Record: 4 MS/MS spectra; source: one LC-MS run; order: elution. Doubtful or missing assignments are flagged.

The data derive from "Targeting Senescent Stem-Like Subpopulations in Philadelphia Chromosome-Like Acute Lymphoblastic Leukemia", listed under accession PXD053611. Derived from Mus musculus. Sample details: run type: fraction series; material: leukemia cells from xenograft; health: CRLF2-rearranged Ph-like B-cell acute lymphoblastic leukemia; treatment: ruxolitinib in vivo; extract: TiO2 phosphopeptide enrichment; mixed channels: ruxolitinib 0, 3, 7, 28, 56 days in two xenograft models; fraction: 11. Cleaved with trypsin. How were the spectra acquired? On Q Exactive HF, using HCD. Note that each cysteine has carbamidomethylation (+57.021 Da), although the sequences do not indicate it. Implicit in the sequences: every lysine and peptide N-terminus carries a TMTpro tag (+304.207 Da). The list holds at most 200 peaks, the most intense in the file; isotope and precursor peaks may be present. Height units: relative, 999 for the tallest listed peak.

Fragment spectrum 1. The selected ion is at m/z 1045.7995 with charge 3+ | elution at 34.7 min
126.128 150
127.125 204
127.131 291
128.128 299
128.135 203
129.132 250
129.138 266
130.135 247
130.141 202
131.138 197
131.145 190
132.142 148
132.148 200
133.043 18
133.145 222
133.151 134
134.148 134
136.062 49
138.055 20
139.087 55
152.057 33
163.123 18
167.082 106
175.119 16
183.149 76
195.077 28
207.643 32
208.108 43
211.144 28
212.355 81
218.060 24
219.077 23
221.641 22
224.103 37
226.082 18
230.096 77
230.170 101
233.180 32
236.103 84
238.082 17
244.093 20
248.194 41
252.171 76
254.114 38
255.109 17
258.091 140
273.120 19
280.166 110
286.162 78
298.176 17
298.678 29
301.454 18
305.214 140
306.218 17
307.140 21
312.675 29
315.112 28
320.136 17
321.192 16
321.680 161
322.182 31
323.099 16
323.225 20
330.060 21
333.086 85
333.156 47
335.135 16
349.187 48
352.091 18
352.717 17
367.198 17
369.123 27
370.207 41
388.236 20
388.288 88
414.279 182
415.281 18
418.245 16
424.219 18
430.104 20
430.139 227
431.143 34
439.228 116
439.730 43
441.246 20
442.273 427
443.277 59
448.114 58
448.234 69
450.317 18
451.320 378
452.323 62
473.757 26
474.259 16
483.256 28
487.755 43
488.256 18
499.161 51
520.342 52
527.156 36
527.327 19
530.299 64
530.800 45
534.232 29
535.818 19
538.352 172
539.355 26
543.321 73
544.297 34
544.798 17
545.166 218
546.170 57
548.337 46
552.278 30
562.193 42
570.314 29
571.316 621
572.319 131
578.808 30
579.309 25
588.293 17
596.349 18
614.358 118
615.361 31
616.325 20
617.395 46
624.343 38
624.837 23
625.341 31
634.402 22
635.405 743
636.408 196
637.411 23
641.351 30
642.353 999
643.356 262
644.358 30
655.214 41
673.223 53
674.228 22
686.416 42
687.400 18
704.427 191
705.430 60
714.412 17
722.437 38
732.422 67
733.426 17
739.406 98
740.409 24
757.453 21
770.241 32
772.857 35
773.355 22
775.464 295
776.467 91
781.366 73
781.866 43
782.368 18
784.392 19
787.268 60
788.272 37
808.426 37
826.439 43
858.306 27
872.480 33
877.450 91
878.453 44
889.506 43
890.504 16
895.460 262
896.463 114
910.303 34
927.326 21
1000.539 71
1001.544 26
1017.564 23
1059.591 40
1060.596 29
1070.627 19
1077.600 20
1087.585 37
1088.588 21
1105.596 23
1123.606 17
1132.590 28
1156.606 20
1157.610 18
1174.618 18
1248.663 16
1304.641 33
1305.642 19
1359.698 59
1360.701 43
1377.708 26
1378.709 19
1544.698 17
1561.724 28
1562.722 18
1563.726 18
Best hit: HEAPSS[+79.9663]PLSGQPCGDDQNAS[+79.9663]PSK selected as M+1 0.98
Mods: phosphorylation on S6 and phosphorylation on S20
Fragment annotation: 451.320 (y1 +K) | 538.352 (y2 +S) | 635.405 (y3 +P) | 442.273 (b1 +H) | 221.641 (b1++) | 571.316 (b2 +E) | 286.162 (b2++) | 642.353 (b3 +A) | 321.680 (b3++) | 739.406 (b4 +P) | 370.207 (b4++) | 826.439 (b5 +S) | 520.342 (y2-H2O) | 617.395 (y3-H2O) | 704.427 (y4-H3PO4) | 784.392 (y4-H2O) | 352.717 (y4-H3PO4++) | 775.464 (y5-H3PO4) | 388.236 (y5-H3PO4++) | 889.506 (y6-H3PO4) | 1017.564 (y7-H3PO4) | 1132.590 (y8-H3PO4) | 1304.641 (y10-H3PO4) | 1561.724 (y12-H3PO4) | 781.366 (y12-H3PO4++) | 624.343 (b3-H2O) | 312.675 (b3-H2O++) | 808.426 (b5-H2O) | 895.460 (b6-H3PO4) | 448.234 (b6-H3PO4++) | 1105.596 (b8-H3PO4) | 1377.708 (b11-H3PO4) | 414.279 (a1) | 543.321 (a2) | 614.358 (a3) | 183.149 (int. PL-CO) | 211.144 (int. PL) | 218.060 (int. CG) | 230.096 (int. PC-CO) | 244.093 (int. DQ) | 255.109 (int. SGQ-H2O) | 258.091 (int. PC) | 273.120 (int. SGQ) | 280.166 (int. PLS-H2O) | 298.176 (int. PLS) | 315.112 (int. PCG) | 333.086 (int. CGD) | 352.091 (int. PSS[+79.9663]) | 430.139 (int. PCGD) | 448.114 (int. CGDD) | 483.256 (int. PLSGQ) | 545.166 (int. PCGDD) | 673.223 (int. PCGDDQ) | 133.043 (C(cam) immonium) | 305.214 (tag ion) | 126.128 (reporter) | 127.125 (reporter) | 127.131 (reporter) | 128.128 (reporter) | 128.135 (reporter) | 129.132 (reporter) | 129.138 (reporter) | 130.135 (reporter) | 130.141 (reporter) | 131.138 (reporter) | 131.145 (reporter) | 132.142 (reporter) | 132.148 (reporter) | 133.145 (reporter) | 133.151 (reporter) | 134.148 (reporter) | 306.218 (tag ion M+1) | 322.182 (b3++ M+1) | 415.281 (a1 M+1) | 431.143 (int. PCGD M+1) | 443.277 (b1 M+1) | 452.323 (y1 M+1) | 539.355 (y2 M+1) | 546.170 (int. PCGDD M+1) | 572.319 (b2 M+1) | 615.361 (a3 M+1) | 625.341 (b3-H2O M+1) | 636.408 (y3 M+1) | 637.411 (y3 M+2) | 643.356 (b3 M+1) | 644.358 (b3 M+2) | 674.228 (int. PCGDDQ M+1) | 705.430 (y4-H3PO4 M+1) | 740.409 (b4 M+1) | 776.467 (y5-H3PO4 M+1) | 781.866 (y12-H3PO4++ M+1) | 782.368 (y12-H3PO4++ M+2) | 890.504 (y6-H3PO4 M+1) | 896.463 (b6-H3PO4 M+1) | 1305.642 (y10-H3PO4 M+1) | 1378.709 (b11-H3PO4 M+1) | 1562.722 (y12-H3PO4 M+1) | 1563.726 (y12-H3PO4 M+2)

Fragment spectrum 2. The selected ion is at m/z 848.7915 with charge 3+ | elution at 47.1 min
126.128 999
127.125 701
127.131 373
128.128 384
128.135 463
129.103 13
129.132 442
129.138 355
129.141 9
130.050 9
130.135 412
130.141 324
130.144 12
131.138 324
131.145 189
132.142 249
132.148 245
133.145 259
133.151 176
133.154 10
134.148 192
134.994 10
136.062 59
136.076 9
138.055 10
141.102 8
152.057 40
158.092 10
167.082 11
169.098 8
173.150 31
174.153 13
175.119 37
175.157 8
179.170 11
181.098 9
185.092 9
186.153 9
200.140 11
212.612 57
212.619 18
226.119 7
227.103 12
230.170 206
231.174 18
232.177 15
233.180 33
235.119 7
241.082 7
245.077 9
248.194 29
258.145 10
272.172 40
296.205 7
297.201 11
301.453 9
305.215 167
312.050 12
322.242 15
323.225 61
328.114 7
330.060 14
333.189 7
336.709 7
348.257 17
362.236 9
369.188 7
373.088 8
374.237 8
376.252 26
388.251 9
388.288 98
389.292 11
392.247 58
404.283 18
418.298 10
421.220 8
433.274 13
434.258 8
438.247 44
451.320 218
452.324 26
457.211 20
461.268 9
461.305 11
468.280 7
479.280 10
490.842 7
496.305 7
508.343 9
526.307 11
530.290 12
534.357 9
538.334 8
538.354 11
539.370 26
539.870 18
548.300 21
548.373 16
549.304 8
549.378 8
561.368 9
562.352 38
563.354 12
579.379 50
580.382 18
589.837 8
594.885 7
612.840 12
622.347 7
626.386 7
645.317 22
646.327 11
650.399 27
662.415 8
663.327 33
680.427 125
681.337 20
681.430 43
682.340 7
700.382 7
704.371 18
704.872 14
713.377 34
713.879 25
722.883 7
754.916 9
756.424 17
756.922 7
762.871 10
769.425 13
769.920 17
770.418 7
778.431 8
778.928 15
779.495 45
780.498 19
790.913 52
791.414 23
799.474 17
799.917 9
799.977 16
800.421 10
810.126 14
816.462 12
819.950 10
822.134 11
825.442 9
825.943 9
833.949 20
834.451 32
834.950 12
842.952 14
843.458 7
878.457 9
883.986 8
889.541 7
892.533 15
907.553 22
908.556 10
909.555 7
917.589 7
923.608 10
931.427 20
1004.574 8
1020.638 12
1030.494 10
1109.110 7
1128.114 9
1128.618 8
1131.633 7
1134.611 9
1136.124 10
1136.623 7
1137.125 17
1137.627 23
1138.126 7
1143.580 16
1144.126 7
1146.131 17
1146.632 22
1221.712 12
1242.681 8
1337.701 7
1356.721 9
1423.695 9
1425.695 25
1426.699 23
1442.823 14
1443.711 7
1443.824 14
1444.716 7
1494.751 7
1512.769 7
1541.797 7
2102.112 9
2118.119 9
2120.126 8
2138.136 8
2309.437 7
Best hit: SSS[+79.9663]DKESNLQVTQK selected as M+1 0.90; or SS[+79.9663]SDKESNLQVTQK selected as M+1 0.05
Localization is not certain.
Mods: phosphorylation on S3
Fragment annotation for the first candidate: 451.320 (y1 +K) | 579.379 (y2 +Q) | 680.427 (y3 +T) | 779.495 (y4 +V) | 907.553 (y5 +Q) | 1020.638 (y6 +L) | 1221.712 (y8 +SN) | 392.247 (b1 +S) | 479.280 (b2 +S) | 561.368 (y2-H2O) | 562.352 (y2-NH3) | 662.415 (y3-H2O) | 889.541 (y5-H2O) | 461.268 (b2-H2O) | 548.300 (b3-H3PO4) | 663.327 (b4-H3PO4) | 612.840 (b6-H3PO4++) | 713.377 (b8-H3PO4++) | 769.920 (b9-H3PO4++) | 833.949 (b10-H3PO4++) | 305.215 (tag ion) | 126.128 (reporter) | 127.125 (reporter) | 127.131 (reporter) | 128.128 (reporter) | 128.135 (reporter) | 129.132 (reporter) | 129.138 (reporter) | 129.141 (reporter) | 130.135 (reporter) | 130.141 (reporter) | 130.144 (reporter) | 131.138 (reporter) | 131.145 (reporter) | 132.142 (reporter) | 132.148 (reporter) | 133.145 (reporter) | 133.151 (reporter) | 133.154 (reporter) | 134.148 (reporter) | 452.324 (y1 M+1) | 549.304 (b3-H3PO4 M+1) | 563.354 (y2-NH3 M+1) | 580.382 (y2 M+1) | 681.430 (y3 M+1) | 713.879 (b8-H3PO4++ M+1) | 770.418 (b9-H3PO4++ M+1) | 780.498 (y4 M+1) | 834.451 (b10-H3PO4++ M+1) | 834.950 (b10-H3PO4++ M+2) | 908.556 (y5 M+1) | 909.555 (y5 M+2)

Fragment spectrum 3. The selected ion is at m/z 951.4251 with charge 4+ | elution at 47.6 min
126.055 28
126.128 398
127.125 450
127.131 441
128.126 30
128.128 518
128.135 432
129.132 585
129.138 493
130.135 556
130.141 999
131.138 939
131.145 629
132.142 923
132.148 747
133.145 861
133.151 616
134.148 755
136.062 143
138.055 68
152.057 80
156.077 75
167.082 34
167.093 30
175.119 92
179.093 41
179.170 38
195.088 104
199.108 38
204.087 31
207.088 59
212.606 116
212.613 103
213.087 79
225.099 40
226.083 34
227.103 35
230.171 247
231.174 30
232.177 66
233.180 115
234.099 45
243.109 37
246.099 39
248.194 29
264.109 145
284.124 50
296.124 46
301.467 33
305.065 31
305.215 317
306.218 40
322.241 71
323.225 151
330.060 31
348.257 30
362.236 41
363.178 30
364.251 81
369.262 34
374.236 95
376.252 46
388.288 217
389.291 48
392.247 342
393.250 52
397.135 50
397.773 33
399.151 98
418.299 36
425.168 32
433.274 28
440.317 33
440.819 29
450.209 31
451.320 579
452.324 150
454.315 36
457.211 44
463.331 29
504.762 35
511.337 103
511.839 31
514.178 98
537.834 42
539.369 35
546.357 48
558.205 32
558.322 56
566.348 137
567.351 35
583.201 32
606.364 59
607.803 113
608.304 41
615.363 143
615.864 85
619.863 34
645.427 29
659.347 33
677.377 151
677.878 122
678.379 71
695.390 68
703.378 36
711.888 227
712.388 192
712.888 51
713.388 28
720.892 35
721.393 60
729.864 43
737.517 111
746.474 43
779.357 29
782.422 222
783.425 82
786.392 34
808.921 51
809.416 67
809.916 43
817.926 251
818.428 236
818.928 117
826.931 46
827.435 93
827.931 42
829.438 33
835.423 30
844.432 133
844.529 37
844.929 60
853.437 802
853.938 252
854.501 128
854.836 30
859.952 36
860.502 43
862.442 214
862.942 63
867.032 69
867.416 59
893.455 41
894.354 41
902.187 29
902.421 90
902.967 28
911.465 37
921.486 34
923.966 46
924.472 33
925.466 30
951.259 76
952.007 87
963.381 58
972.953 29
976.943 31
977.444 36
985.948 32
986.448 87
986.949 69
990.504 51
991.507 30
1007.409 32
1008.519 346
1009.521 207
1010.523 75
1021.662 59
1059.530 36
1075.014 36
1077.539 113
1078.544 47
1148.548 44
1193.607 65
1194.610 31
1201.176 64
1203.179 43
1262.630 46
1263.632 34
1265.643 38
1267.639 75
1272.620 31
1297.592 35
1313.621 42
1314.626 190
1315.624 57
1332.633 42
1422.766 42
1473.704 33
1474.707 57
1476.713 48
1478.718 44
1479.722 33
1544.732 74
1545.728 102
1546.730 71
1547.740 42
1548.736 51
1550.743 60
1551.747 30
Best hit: KGLNGCDS[+79.9663]PDPDADDSVGHS[+79.9663]PESEDK selected as M+2 0.98
Mods: phosphorylation on S8 and phosphorylation on S20
Fragment annotation: 451.320 (y1 +K) | 566.348 (y2 +D) | 695.390 (y3 +E) | 782.422 (y4 +S) | 911.465 (y5 +E) | 1008.519 (y6 +P) | 504.762 (y6++) | 737.517 (b1 +K) | 369.262 (b1++) | 397.773 (b2++ +G) | 454.315 (b3++ +L) | 1021.662 (b4 +N) | 511.337 (b4++) | 619.863 (b6++ +GC) | 677.377 (b7++ +D) | 972.953 (b12++) | 893.455 (y5-H2O) | 990.504 (y6-H2O) | 1077.539 (y7-H3PO4) | 607.803 (y8-H3PO4++) | 985.948 (y16-H3PO4++) | 1422.766 (b8-H3PO4) | 711.888 (b8-H3PO4++) | 817.926 (b10-H3PO4++) | 923.966 (b12-H3PO4++) | 284.124 (int. PDA) | 399.151 (int. DPDA) | 425.168 (int. PDPD) | 514.178 (int. PDADD) | 558.205 (int. PESED) | 305.215 (tag ion) | 126.128 (reporter) | 127.125 (reporter) | 127.131 (reporter) | 128.126 (reporter) | 128.128 (reporter) | 128.135 (reporter) | 129.132 (reporter) | 129.138 (reporter) | 130.135 (reporter) | 130.141 (reporter) | 131.138 (reporter) | 131.145 (reporter) | 132.142 (reporter) | 132.148 (reporter) | 133.145 (reporter) | 133.151 (reporter) | 134.148 (reporter) | 306.218 (tag ion M+1) | 452.324 (y1 M+1) | 511.839 (b4++ M+1) | 567.351 (y2 M+1) | 608.304 (y8-H3PO4++ M+1) | 677.878 (b7++ M+1) | 678.379 (b7++ M+2) | 712.388 (b8-H3PO4++ M+1) | 712.888 (b8-H3PO4++ M+2) | 713.388 (b8-H3PO4++ M+3) | 783.425 (y4 M+1) | 818.428 (b10-H3PO4++ M+1) | 818.928 (b10-H3PO4++ M+2) | 924.472 (b12-H3PO4++ M+1) | 986.448 (y16-H3PO4++ M+1) | 986.949 (y16-H3PO4++ M+2) | 991.507 (y6-H2O M+1) | 1009.521 (y6 M+1) | 1010.523 (y6 M+2) | 1078.544 (y7-H3PO4 M+1)

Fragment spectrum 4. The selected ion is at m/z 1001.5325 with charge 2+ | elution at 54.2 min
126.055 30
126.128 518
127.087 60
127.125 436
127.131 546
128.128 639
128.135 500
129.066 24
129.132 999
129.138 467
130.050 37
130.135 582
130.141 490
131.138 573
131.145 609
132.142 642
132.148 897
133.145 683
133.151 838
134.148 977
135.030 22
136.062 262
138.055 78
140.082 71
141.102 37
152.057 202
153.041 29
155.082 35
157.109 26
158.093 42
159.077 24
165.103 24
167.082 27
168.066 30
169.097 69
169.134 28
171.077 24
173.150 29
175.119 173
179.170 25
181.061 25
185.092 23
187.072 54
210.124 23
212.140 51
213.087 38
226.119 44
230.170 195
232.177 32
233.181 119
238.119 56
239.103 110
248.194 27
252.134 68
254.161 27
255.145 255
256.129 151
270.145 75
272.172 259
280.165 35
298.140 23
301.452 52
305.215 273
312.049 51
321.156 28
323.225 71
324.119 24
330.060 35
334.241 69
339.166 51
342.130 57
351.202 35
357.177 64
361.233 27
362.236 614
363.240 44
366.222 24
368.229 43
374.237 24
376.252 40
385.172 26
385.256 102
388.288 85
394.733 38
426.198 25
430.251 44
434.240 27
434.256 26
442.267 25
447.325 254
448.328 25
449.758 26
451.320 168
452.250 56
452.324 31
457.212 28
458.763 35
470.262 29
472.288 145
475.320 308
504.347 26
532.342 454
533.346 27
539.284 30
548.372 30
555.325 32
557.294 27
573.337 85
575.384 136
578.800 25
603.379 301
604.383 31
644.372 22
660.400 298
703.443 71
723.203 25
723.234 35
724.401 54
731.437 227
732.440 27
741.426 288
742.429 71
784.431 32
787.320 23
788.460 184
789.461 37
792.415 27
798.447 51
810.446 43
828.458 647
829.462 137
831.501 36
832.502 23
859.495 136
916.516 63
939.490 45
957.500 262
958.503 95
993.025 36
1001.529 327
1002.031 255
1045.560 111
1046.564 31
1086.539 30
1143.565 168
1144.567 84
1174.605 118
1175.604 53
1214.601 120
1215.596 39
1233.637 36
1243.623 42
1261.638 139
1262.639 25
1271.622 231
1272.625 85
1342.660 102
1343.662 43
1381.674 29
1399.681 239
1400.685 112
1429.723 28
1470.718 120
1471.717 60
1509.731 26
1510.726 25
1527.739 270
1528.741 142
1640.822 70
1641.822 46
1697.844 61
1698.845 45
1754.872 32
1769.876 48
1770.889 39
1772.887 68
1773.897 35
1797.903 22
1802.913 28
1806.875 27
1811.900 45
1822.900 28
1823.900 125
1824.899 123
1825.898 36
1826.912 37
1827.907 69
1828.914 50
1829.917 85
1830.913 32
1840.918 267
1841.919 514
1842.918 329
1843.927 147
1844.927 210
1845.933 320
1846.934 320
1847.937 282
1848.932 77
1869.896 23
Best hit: AVGAGGAAAAS[+79.9663]GLAVYRR 0.65; or AVGAGGAAAASGLAVY[+79.9663]RR 0.15
Localization is not certain.
Fragment annotation for the first candidate: 175.119 (y1 +R) | 1143.565 (y10) | 1214.601 (y11 +A) | 1342.660 (y13 +GA) | 1399.681 (y14 +G) | 1470.718 (y15 +A) | 1527.739 (y16 +G) | 376.252 (b1 +A) | 475.320 (b2 +V) | 532.342 (b3 +G) | 603.379 (b4 +A) | 660.400 (b5 +G) | 788.460 (b7 +GA) | 859.495 (b8 +A) | 157.109 (y1-H2O) | 158.093 (y1-NH3) | 1381.674 (y14-H2O) | 1509.731 (y16-H2O) | 447.325 (a2) | 504.347 (a3) | 575.384 (a4) | 831.501 (a8) | 993.025 (prec-NH3++) | 1001.529 (prec++) | 305.215 (tag ion) | 126.128 (reporter) | 127.125 (reporter) | 127.131 (reporter) | 128.128 (reporter) | 128.135 (reporter) | 129.132 (reporter) | 129.138 (reporter) | 130.135 (reporter) | 130.141 (reporter) | 131.138 (reporter) | 131.145 (reporter) | 132.142 (reporter) | 132.148 (reporter) | 133.145 (reporter) | 133.151 (reporter) | 134.148 (reporter) | 448.328 (a2 M+1) | 533.346 (b3 M+1) | 604.383 (b4 M+1) | 789.461 (b7 M+1) | 832.502 (a8 M+1) | 1002.031 (prec++ M+1) | 1144.567 (y10 M+1) | 1215.596 (y11 M+1) | 1343.662 (y13 M+1) | 1400.685 (y14 M+1) | 1471.717 (y15 M+1) | 1510.726 (y16-H2O M+1) | 1528.741 (y16 M+1)